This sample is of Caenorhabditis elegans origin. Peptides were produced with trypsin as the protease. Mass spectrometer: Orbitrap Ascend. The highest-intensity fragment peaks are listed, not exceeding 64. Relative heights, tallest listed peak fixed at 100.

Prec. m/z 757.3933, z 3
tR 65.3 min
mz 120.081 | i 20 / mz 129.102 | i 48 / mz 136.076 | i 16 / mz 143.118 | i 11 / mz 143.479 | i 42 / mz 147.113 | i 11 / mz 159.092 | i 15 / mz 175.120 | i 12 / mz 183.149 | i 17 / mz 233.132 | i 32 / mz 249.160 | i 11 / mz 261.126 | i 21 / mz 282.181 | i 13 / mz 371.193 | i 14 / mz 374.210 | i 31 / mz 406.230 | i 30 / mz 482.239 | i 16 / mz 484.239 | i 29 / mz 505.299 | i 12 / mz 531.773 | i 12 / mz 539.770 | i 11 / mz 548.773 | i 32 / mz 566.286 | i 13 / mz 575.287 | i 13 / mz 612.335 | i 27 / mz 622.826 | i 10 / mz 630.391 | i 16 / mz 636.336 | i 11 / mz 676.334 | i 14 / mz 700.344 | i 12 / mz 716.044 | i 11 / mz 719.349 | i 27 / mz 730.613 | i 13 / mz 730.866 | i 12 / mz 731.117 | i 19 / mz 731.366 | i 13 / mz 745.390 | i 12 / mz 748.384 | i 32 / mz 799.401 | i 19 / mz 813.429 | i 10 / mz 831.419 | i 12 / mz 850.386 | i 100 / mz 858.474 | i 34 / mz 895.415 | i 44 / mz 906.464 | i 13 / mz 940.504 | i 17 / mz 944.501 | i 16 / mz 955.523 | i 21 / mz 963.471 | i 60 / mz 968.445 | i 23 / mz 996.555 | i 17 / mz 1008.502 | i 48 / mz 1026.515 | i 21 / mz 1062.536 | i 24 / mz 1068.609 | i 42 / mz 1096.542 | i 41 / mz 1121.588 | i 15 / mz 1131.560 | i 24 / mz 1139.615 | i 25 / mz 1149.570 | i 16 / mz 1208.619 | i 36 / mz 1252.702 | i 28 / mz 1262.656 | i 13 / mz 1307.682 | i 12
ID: GVRD(+57.02)YAMIVSLLM(+15.99)NEVTSAK (25%)
Neutral mass: 2269.158 Da
Fragment annotation: a2 = 129.102 | immonium Y = 136.076 | y1 = 147.113 | internal LM(+15.99)-CO = 233.132 | internal LM(+15.99) = 261.126 | internal LLM(+15.99) = 374.210 | y4 = 406.230 | b8^2+ = 482.239 | y5 = 505.299 | b9^2+ = 531.773 | b10-H2O^2+ = 566.286 | b10^2+ = 575.287 | b11-H2O^2+ = 622.826 | b6 = 719.349 | y7 = 748.384 | y8-CH4SO = 831.419 | b7 = 850.386 | y8 = 895.415 | y9-CH4SO = 944.501 | b8 = 963.471 | y9 = 1008.502 | b9 = 1062.536 | y10 = 1121.588 | b10-H2O = 1131.560 | b10 = 1149.570 | y11 = 1208.619 | b11 = 1262.656 | y12 = 1307.682